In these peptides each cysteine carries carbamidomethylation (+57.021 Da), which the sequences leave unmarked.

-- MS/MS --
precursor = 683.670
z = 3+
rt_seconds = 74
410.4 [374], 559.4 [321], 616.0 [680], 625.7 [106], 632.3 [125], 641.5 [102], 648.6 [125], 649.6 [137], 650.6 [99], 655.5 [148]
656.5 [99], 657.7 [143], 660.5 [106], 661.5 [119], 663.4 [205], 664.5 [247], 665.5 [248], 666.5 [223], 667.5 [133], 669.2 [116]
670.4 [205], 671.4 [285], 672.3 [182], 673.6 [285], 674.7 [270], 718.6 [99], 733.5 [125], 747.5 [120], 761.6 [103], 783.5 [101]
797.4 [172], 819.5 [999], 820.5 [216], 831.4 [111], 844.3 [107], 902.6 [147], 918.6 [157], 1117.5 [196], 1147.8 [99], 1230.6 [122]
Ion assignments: b10++ 410.4, y10++ or b13++ 559.4, y11++ or b14++ 616.0, b15-H2O++ 655.5, b15++ 664.5, y14++ 761.6, y15++ 797.4, y7 or b10 819.5, b13 or y10 1117.5, b14 or y11 1230.6
What it could be:
1) AADAAGASGFINALPQGFNTR, very likely
Molecular formula: C89H137N27O29 | Intensity explained: 42% | Cleavages seen: 4 of 20 | Neutral mass: 2047.988 Da

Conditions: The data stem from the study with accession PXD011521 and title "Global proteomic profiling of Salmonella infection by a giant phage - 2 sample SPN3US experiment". Digestion: trypsin. Source instrument: LTQ Orbitrap Velos. The fragment scans are low resolution (about ±0.5 m/z).